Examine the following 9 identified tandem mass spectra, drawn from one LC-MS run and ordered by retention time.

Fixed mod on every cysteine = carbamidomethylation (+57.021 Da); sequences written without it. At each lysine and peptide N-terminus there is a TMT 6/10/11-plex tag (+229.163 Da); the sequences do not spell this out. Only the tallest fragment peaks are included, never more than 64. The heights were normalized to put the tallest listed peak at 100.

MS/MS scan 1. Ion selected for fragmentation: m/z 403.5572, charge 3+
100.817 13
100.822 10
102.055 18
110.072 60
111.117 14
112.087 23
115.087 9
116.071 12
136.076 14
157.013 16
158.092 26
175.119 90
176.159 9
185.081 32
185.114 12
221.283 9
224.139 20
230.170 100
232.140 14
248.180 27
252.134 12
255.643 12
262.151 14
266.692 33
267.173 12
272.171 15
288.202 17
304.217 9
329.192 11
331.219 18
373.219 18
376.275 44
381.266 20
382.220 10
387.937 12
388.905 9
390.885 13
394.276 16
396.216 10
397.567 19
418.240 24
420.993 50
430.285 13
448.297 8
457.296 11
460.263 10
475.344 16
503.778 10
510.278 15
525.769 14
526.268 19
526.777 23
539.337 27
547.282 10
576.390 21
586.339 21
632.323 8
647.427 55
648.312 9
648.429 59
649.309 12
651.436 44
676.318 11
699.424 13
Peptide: FREEGVSR, 0.90
Mods: only the fixed ones
Formula: C49[13C]4H86N15[15N]O16
Intensity explained: 25%
Bond coverage: 5 of 7
Peak assignments:
y1 +R 175.119
y2 +S 262.151
y4 +GV 418.240
y5 +E 547.282
y6 +E 676.318
b2^2 +FR 267.173
b4^2 +EE 396.216
y1-NH3 158.092
immonium E 102.055
immonium R-NH3 112.087
cleaved tag 230.170

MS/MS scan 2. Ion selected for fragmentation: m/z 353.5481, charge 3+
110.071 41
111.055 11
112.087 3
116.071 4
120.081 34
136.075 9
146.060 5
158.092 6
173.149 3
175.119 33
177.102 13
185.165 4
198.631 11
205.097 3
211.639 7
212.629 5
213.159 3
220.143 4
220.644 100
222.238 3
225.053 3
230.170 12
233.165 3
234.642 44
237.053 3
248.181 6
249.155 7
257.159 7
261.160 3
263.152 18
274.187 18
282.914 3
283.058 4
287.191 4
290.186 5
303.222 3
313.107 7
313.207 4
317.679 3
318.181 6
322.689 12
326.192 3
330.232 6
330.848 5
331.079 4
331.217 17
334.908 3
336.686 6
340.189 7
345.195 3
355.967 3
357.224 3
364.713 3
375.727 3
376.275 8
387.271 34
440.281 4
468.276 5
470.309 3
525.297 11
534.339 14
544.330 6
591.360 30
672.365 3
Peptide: THGFLVR, 0.99
Mods: only the fixed ones
Formula: C46[13C]4H80N13[15N]O11
Intensity explained: 58%
Bond coverage: 6 of 6
Peak assignments:
y1 +R 175.119
y2 +V 274.187
y3 +L 387.271
y4 +F 534.339
y5 +G 591.360
y6^2 +H 364.713
b1 +T 331.217
b2 +H 468.276
b2^2 234.642
b3 +G 525.297
b3^2 263.152
b4 +F 672.365
b4^2 336.686
y1-NH3 158.092
y2-NH3 257.159
a1 303.222
a2 440.281
GF-CO internal 177.102
LV-CO internal 185.165
GF internal 205.097
LV internal 213.159
FL-CO internal 233.165
FL internal 261.160
GFL internal 318.181
immonium H 110.071
immonium R-NH3 112.087
immonium F 120.081
cleaved tag 230.170

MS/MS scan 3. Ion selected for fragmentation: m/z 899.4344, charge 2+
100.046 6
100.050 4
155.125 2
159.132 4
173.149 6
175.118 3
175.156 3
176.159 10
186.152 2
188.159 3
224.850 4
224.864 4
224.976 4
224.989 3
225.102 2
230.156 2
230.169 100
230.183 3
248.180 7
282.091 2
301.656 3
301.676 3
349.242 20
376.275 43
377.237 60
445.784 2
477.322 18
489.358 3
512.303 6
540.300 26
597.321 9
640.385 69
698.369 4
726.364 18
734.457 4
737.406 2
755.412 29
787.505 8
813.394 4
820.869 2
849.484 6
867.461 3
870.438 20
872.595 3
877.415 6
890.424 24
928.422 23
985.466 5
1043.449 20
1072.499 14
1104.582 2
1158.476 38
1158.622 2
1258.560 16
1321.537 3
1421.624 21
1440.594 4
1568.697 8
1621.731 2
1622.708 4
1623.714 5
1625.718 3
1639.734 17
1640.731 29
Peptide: FYGESDDDYTK, 0.99
Mods: only the fixed ones
Formula: C75[13C]8H118N14[15N]2O28
Intensity explained: 75%
Bond coverage: 10 of 10
Peak assignments:
y1 +K 376.275
y2 +T 477.322
y3 +Y 640.385
y4 +D 755.412
y5 +D 870.438
y6 +D 985.466
y7 +S 1072.499
y9 +GE 1258.560
y10 +Y 1421.624
b1 +F 377.237
b2 +Y 540.300
b3 +G 597.321
b4 +E 726.364
b5 +S 813.394
b6 +D 928.422
b7 +D 1043.449
b8 +D 1158.476
b9 +Y 1321.537
y4-H2O 737.406
a1 349.242
a2 512.303
a4 698.369
parent-H2O^2 890.424
cleaved tag 230.169

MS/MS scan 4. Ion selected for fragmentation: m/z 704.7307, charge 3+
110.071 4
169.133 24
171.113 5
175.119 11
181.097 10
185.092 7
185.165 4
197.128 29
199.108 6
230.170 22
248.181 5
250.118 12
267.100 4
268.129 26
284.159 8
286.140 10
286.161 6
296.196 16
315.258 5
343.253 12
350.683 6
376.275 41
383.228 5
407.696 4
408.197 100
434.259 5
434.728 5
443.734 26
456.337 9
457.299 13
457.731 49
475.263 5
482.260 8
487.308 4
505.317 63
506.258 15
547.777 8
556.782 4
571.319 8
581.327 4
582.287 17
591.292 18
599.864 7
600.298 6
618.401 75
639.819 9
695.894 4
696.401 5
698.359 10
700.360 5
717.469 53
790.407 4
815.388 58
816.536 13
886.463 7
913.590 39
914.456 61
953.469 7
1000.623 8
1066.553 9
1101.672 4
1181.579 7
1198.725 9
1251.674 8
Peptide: GFHEDVPTSPVVIEK, 0.99
Mods: only the fixed ones
Formula: C91[13C]8H156N20[15N]2O28
Intensity explained: 85%
Bond coverage: 13 of 14
Peak assignments:
y1 +K 376.275
y2 +E 505.317
y3 +I 618.401
y4 +V 717.469
y5 +V 816.536
y6 +P 913.590
y6^2 457.299
y7 +S 1000.623
y8 +T 1101.672
y9 +P 1198.725
y9^2 599.864
b2 +GF 434.259
b3 +H 571.319
b3^2 286.161
b4 +E 700.360
b4^2 350.683
b5 +D 815.388
b5^2 408.197
b6 +V 914.456
b6^2 457.731
b7^2 +P 506.258
b8^2 +T 556.782
b9^2 +S 600.298
b11^2 +PV 698.359
y2-H2O 487.308
b8-H2O^2 547.777
b9-H2O 1181.579
b9-H2O^2 591.292
b10-H2O^2 639.819
a6 886.463
VP-CO internal 169.133
PT-CO internal 171.113
PT-H2O internal 181.097
SP internal 185.092
VP internal 197.128
PT internal 199.108
PTS-H2O internal 268.129
SPV internal 284.159
PTS internal 286.140
PVV internal 296.196
SPVV internal 383.228
PTSPV internal 482.260
PTSPVV internal 581.327
immonium H 110.071
cleaved tag 230.170
Another precursor seems to contribute: LLYVSENVSR, 2+, precursor 704.90. Ions: y1 175.119, b2 456.337, y4 475.263, y7 790.407, y8 953.469, y9 1066.553

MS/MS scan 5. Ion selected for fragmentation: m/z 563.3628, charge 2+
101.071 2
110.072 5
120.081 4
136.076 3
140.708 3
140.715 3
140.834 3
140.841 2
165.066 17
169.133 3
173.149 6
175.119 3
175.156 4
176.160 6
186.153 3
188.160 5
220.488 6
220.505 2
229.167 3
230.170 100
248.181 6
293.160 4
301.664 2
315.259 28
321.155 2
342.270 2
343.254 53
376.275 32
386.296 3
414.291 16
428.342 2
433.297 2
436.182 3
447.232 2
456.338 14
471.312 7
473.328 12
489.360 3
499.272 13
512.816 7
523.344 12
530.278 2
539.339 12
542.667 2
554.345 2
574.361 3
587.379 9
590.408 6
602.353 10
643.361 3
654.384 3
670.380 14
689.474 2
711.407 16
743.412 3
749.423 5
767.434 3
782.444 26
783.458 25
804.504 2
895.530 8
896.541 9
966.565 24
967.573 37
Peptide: IILEPVGR, 0.85
Mods: only the fixed ones
Formula: C49[13C]4H93N12[15N]O13
Intensity explained: 31%
Bond coverage: 3 of 7
Peak assignments:
y1 +R 175.119
b1 +I 343.254
b2 +I 456.338
a1 315.259
a2 428.342
cleaved tag 230.170

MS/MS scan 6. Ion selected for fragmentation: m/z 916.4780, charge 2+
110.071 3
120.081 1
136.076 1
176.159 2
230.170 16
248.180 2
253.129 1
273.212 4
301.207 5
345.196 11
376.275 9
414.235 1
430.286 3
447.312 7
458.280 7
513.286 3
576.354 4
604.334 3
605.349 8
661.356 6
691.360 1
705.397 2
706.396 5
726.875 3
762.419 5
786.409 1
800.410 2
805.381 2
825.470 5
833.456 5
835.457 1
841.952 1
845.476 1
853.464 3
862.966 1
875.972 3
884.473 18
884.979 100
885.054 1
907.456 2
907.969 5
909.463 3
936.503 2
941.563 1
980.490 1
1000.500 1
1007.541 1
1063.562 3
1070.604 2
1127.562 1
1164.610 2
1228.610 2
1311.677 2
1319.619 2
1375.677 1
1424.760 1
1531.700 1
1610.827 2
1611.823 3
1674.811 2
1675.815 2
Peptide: DQFAFLDDM[+15.9949]QK, 0.85
Mods: oxidation on M9
Formula: C76[13C]8H128N16[15N]2O25S
Intensity explained: 21%
Bond coverage: 3 of 10
Peak assignments:
y1 +K 376.275
b1 +D 345.196
b4 +QFA 691.360
parent-CH4SO^2 884.473
parent-H2O^2 907.456
parent-NH3^2 907.969
immonium F 120.081
cleaved tag 230.170

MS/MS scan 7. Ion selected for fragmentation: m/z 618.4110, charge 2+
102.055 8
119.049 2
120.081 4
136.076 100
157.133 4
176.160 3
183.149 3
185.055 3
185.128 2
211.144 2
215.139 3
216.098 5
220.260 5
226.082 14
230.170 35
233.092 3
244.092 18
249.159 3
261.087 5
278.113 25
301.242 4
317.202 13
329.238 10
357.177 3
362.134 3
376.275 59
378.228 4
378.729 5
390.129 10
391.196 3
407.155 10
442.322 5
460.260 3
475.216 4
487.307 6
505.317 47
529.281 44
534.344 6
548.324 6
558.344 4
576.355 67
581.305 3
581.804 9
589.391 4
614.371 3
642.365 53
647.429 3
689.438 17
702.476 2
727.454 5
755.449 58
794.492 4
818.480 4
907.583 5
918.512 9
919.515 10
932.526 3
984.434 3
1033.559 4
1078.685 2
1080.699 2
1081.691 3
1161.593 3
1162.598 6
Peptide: VIFIGTK, 0.90
Mods: only the fixed ones
Formula: C54[13C]8H104N10[15N]2O13
Intensity explained: 18%
Bond coverage: 5 of 6
Peak assignments:
y1 +K 376.275
y3 +GT 534.344
y4 +I 647.429
y5 +F 794.492
y6 +I 907.583
b1 +V 329.238
b2 +I 442.322
b3 +F 589.391
b4 +I 702.476
a1 301.242
immonium F 120.081
cleaved tag 230.170
Another precursor seems to contribute: SPDIIYNELAEK, 3+, precursor 617.35. Ions: y2 505.317, b3 529.281, y3 576.355, b4 642.365, y4 689.438, b5 755.449, y5 818.480, b6 918.512, y6 932.526, b8 1161.593

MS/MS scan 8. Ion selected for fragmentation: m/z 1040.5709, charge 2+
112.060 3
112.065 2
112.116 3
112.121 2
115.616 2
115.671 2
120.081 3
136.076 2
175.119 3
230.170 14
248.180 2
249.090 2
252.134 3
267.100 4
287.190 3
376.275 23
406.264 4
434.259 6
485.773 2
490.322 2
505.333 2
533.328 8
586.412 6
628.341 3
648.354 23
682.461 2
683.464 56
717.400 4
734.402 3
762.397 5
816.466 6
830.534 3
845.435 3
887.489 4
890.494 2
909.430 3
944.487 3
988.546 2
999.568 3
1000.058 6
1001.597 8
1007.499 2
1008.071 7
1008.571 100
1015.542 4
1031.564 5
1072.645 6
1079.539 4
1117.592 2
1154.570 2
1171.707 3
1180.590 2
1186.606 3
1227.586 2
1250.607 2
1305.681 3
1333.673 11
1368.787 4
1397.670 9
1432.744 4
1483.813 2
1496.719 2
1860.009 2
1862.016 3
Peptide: GFVDNM[+15.9949]VAGGGFPPIK, 0.99
Mods: oxidation on M6
Formula: C90[13C]8H152N20[15N]2O25S
Intensity explained: 76%
Bond coverage: 11 of 15
Peak assignments:
y1 +K 376.275
y3 +PI 586.412
y4 +P 683.464
y5 +F 830.534
y8 +GGG 1001.597
y10 +VA 1171.707
b1 +G 287.190
b2 +F 434.259
b3 +V 533.328
b4 +D 648.354
b5 +N 762.397
b6 +M[+15.9949] 909.430
b8 +VA 1079.539
b11 +GGG 1250.607
b12 +F 1397.670
y12-CH4SO 1368.787
y13-CH4SO 1483.813
b6-CH4SO 845.435
b8-CH4SO 1015.542
b11-CH4SO 1186.606
b12-CH4SO 1333.673
a2 406.264
a3 505.333
a5 734.402
parent-CH4SO^2 1008.571
parent-H2O^2 1031.564
immonium F 120.081
cleaved tag 230.170

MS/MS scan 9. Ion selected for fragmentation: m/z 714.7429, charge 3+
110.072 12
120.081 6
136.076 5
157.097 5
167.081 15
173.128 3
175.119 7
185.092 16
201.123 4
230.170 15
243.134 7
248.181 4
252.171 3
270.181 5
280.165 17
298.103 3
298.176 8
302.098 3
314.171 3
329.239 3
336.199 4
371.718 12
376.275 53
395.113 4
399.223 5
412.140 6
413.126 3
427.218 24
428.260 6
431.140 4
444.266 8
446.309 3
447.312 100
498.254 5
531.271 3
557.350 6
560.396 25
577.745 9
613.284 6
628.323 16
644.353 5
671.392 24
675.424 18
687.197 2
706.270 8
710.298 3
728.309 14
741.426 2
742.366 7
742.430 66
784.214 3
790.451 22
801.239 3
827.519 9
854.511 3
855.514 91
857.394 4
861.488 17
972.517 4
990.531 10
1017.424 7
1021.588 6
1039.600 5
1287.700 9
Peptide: VDLNALPSIEADDIAK, 0.99
Mods: only the fixed ones
Formula: C89[13C]8H162N20[15N]2O31
Intensity explained: 78%
Bond coverage: 14 of 15
Peak assignments:
y1 +K 376.275
y2 +A 447.312
y3 +I 560.396
y4 +D 675.424
y5 +D 790.451
y6 +A 861.488
y7 +E 990.531
y10 +PSI 1287.700
y10^2 644.353
b1 +V 329.239
b2 +D 444.266
b3 +L 557.350
b4 +N 671.392
b5 +A 742.430
b6 +L 855.514
b8 +PS 1039.600
y7-H2O 972.517
b8-H2O 1021.588
a6 827.519
PS-CO internal 157.097
PS-H2O internal 167.081
SI-CO internal 173.128
PS internal 185.092
SI internal 201.123
IE internal 243.134
LPS-H2O internal 280.165
LPS internal 298.176
ADD internal 302.098
IEA internal 314.171
PSIE internal 427.218
EADD internal 431.140
PSIEA internal 498.254
PSIEAD internal 613.284
cleaved tag 230.170

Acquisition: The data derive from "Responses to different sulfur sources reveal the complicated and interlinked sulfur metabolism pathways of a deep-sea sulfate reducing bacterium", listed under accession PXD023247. The sample was obtained from Oceanidesulfovibrio marinus. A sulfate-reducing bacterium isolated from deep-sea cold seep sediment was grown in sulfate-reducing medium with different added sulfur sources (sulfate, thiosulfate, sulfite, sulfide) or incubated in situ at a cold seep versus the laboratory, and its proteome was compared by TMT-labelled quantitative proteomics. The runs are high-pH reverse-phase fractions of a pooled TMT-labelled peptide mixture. Sample details: run type: fraction series; strain: CS1; material: cells. Proteins were subjected to digestion with trypsin. Acquisition: HCD on Q Exactive Plus.